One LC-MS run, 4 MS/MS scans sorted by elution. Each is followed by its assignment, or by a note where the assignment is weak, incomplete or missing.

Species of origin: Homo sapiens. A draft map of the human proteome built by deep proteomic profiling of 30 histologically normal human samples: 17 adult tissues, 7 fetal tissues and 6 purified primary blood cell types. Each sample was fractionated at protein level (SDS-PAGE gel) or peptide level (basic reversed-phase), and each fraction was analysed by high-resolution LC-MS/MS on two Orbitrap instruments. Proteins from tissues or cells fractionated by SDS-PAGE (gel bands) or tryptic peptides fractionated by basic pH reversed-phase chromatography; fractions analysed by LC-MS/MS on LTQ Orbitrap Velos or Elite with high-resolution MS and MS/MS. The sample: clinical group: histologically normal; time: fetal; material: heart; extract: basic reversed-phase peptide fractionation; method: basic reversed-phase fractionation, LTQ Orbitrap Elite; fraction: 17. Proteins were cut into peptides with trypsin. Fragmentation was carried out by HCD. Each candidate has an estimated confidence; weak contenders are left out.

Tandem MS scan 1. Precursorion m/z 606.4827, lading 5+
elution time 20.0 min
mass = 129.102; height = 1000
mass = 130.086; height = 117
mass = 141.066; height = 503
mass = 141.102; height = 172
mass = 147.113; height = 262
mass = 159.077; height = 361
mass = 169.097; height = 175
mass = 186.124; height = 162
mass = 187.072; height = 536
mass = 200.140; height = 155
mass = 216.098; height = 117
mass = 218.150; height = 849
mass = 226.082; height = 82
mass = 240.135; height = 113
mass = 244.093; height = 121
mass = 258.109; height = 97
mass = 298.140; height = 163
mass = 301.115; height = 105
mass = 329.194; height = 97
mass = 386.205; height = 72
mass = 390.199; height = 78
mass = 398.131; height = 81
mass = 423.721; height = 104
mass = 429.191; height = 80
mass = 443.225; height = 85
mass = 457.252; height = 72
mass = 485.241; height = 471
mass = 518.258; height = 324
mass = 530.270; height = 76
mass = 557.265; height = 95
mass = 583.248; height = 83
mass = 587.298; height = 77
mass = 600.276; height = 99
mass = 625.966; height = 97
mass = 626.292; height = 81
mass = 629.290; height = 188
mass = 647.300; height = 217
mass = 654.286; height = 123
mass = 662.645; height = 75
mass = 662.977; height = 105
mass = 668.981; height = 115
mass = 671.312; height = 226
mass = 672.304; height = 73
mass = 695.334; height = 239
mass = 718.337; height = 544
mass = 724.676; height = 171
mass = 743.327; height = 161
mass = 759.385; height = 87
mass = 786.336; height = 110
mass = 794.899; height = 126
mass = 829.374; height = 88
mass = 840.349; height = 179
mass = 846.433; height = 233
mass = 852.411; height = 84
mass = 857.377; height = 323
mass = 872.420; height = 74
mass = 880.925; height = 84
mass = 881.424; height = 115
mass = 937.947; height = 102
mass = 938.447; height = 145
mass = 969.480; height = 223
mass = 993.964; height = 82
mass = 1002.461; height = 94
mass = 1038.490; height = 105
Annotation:
y1: 147.11
y2: 218.15
y4: 390.20
y6: 518.26
y7: 647.30
y8: 718.34
y9: 846.43
y9^2: 423.72
y12^2: 587.30
y14^2: 695.33
y15^2: 759.39
y16^2: 794.90
y16^3: 530.27
y17^2: 852.41
y18^2: 880.93
y19^2: 937.95
y20^2: 1002.46
y22^3: 724.68
b2: 187.07
b3: 258.11
b5: 443.23
b7: 629.29
b8: 743.33
b9: 857.38
b9^2: 429.19
y1-18: 129.10
y1-17: 130.09
y2-18: 200.14
y18-17^2: 872.42
b9-17: 840.35
b14-18^2: 654.29
a2: 159.08
internal PA-28: 141.10
internal PA: 169.10
internal GK: 186.12
internal EN-28: 216.10
internal EN-18: 226.08
internal EN: 244.09
internal PAE: 298.14
internal EGN: 301.12
internal AGKE: 386.21
y18^2 iso1: 881.42
y19^2 iso1: 938.45
Proposed peptide: ADAGKEGNNPAENGDAKTDQAQKAEGAGDAK (high, 99%)
Source protein: Non-histone chromosomal protein HMG-17 (HMGN2, P05204)
Species: Homo sapiens

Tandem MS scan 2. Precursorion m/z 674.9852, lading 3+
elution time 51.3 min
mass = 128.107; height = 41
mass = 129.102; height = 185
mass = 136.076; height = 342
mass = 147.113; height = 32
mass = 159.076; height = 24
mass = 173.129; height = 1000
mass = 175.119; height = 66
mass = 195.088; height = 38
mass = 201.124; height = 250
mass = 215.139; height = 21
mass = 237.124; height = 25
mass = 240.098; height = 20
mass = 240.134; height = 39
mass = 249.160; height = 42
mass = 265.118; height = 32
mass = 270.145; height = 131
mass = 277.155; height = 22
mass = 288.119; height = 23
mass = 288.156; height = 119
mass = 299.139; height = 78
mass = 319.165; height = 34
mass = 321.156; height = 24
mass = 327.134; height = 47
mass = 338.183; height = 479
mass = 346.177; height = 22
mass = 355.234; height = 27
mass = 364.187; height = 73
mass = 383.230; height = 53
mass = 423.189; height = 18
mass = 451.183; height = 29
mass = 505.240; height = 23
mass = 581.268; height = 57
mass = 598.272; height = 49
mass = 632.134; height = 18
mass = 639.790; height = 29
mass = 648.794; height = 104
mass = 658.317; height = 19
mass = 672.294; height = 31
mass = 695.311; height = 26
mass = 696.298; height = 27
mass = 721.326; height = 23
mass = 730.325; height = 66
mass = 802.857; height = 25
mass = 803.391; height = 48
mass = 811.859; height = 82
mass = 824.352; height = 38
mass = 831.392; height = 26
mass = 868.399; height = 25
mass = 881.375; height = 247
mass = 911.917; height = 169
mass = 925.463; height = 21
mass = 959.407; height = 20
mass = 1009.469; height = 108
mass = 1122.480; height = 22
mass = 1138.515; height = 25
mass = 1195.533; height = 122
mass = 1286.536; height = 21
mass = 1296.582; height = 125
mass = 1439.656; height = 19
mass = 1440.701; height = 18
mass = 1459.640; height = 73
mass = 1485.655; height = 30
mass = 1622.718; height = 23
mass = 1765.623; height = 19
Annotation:
y1: 175.12
y2: 338.18
y4: 581.27
y5: 696.30
y6: 824.35
y7: 881.38
y8: 1009.47
y8^2: 505.24
y9: 1138.52
y10: 1195.53
y10^2: 598.27
y11: 1296.58
y11^2: 648.79
y12: 1459.64
y12^2: 730.33
y13: 1622.72
y13^2: 811.86
y14^2: 868.40
y15^2: 911.92
b2: 201.12
b3: 288.16
y2-17: 321.16
y11-18^2: 639.79
y12-18^2: 721.33
y13-18^2: 802.86
b3-18: 270.15
b4-18: 383.23
a2: 173.13
internal TG: 159.08
internal YT-28: 237.12
internal LY-28: 249.16
internal YT: 265.12
internal LY: 277.16
internal TGE: 288.12
internal YY-28: 299.14
internal YY: 327.13
internal SLY-18: 346.18
internal SLY: 364.19
internal YTGE: 451.18
imm. Y: 136.08
Proposed peptide: SISLYYTGEKGQN(deam)QDYR (low, 55%); or SISLYYTGEKGQ(deam)NQDYR (low, 45%)
Localization is not certain.
Source protein: Nucleolin (NCL, P19338)
Species: Homo sapiens

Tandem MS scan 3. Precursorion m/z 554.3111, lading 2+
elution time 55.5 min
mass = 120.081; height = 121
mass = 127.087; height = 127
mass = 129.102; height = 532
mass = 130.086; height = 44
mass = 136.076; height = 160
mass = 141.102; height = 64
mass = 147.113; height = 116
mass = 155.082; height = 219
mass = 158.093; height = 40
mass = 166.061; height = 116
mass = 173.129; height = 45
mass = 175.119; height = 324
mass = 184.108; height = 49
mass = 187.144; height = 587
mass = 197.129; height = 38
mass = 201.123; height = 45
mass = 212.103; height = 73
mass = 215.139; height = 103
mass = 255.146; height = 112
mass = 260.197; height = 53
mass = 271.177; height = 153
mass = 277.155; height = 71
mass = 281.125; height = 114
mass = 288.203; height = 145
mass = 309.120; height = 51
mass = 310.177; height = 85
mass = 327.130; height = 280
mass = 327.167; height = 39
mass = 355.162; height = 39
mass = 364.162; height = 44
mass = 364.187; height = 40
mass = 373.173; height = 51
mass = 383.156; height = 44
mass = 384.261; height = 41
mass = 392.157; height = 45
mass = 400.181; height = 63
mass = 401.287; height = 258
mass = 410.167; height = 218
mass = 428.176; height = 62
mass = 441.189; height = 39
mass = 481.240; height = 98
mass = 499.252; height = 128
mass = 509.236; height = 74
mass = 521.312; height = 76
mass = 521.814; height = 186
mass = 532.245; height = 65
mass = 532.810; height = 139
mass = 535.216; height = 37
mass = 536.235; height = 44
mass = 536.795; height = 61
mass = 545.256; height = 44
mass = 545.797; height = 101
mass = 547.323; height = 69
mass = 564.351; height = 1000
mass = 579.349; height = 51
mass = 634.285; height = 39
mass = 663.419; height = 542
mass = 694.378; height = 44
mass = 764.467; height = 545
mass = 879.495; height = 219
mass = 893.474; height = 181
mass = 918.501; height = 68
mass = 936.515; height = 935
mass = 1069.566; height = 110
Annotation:
y1: 175.12
y2: 288.20
y3: 401.29
y4: 564.35
y5: 663.42
y6: 764.47
y7: 879.50
y8: 936.52
y1-17: 158.09
y2-17: 271.18
y3-17: 384.26
y4-17: 547.32
y8-18: 918.50
b2-17: 212.10
b3-17: 327.13
b4-17: 428.18
prec-17^2: 545.80
internal TV-28: 173.13
internal TV: 201.12
internal YI: 277.16
internal TVY: 364.19
internal GDTV: 373.17
imm. Y: 136.08
Proposed peptide: (carb)-KGDTVYILR (high, 99%)
Source protein: Sorbin and SH3 domain-containing protein 2 (SORBS2, O94875)
Species: Homo sapiens

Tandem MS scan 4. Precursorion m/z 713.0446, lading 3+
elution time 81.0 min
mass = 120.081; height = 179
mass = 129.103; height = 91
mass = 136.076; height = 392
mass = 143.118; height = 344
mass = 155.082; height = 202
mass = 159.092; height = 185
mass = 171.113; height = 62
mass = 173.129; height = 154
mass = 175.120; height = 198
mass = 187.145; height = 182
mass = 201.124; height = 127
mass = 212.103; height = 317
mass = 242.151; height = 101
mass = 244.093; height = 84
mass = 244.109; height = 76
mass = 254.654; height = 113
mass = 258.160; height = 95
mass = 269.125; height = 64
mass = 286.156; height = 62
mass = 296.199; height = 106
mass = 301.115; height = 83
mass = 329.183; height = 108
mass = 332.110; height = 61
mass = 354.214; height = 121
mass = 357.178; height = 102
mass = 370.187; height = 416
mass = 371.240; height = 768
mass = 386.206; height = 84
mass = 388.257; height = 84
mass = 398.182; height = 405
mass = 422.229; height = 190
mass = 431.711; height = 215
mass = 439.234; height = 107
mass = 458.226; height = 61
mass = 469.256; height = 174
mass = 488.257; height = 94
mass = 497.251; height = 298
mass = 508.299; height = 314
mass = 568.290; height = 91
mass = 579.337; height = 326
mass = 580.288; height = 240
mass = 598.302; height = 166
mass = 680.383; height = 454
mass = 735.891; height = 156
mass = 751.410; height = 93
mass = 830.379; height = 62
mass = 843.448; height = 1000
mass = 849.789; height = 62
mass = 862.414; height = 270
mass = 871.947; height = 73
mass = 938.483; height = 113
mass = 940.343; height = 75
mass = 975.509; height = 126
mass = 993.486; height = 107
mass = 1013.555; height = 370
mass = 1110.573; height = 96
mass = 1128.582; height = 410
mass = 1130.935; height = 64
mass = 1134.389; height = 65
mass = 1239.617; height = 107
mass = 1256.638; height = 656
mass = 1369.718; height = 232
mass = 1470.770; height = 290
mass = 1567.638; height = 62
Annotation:
y1: 175.12
y3: 371.24
y4: 508.30
y4^2: 254.65
y5: 579.34
y6: 680.38
y7: 843.45
y7^2: 422.23
y9: 1013.56
y10: 1128.58
y11: 1256.64
y12: 1369.72
y13: 1470.77
y13^2: 735.89
b2: 171.11
b6: 568.29
y3-17: 354.21
y10-18: 1110.57
y11-17: 1239.62
y18-17^2: 975.51
a2: 143.12
internal PG: 155.08
internal VT-28: 173.13
internal VT: 201.12
internal PGG: 212.10
internal IQ: 242.15
internal QD: 244.09
internal GW: 244.11
internal WV-28: 258.16
internal WV: 286.16
internal QDG: 301.12
internal IQD: 357.18
internal PGGW: 398.18
internal TIQD: 458.23
internal PGGWV: 497.25
internal PGGWVT: 598.30
imm. Y: 136.08
imm. W: 159.09
Proposed peptide: GLPGGWVTIQDGIYTAHPVR (high, 99%)
Source protein: Xin actin-binding repeat-containing protein 1 (XIRP1, Q702N8)
Species: Homo sapiens